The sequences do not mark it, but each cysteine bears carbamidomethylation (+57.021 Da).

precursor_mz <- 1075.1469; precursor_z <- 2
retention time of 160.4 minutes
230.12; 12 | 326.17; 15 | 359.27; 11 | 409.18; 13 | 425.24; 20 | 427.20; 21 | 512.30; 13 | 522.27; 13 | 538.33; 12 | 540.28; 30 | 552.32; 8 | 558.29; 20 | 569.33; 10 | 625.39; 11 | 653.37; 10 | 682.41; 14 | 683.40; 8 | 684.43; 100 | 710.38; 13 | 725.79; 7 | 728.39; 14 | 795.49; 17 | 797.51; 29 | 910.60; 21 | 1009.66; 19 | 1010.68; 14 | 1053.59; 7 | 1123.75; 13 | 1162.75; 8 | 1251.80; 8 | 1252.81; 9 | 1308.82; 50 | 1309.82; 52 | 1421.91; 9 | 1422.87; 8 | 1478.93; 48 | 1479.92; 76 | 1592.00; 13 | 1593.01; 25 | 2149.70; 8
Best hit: SAAAGSLIGIGEIVLLPLDVLK [almost certain]
Mods: none
Molecular formula: C99H173N23O29
Precursor error: +1.1 ppm
Share of listed intensity explained: 76%
Protein match: Mitochondrial GTP/GDP carrier protein 1 (GGC1, P38988)
Species: Saccharomyces cerevisiae
Stretches of unproven order: S1-A3, A4-L7, E12-I13, P17-D19, V20-K22
What each peak is: [(230.12, "b3+"), (326.17, "int. PLD"), (359.27, "y3+"), (425.24, "int. PLDV"), (427.20, "b6-H2O+"), (538.33, "int. PLDVL"), (540.28, "b7-H2O+"), (558.29, "b7+"), (653.37, "b8-H2O+"), (684.43, "y6+"), (710.38, "b9-H2O+"), (728.39, "b9+"), (797.51, "y7+"), (910.60, "y8+"), (1009.66, "y9+"), (1251.80, "y11+"), (1252.81, "y11+ 13C"), (1308.82, "y12+"), (1309.82, "y12+ 13C"), (1421.91, "y13+"), (1478.93, "y14+"), (1479.92, "y14+ 13C"), (1592.00, "y15+")]

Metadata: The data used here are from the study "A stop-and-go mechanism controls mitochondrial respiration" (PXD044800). The sample was taken from Saccharomyces cerevisiae. The study asks how assembly of respiratory complex IV and ATP synthase (complex V) is coordinated in yeast mitochondria, identifying the protein Mra1 as a brake on complex IV assembly. Mitochondria from wild-type and knockout yeast were analysed by complexome profiling (blue-native gel slices) and by differential label-free proteomics of triplicate mitochondrial preparations. Recorded for this sample: material: mitochondria. Digested with trypsin. Instrument for these spectra: Orbitrap Exploris 480.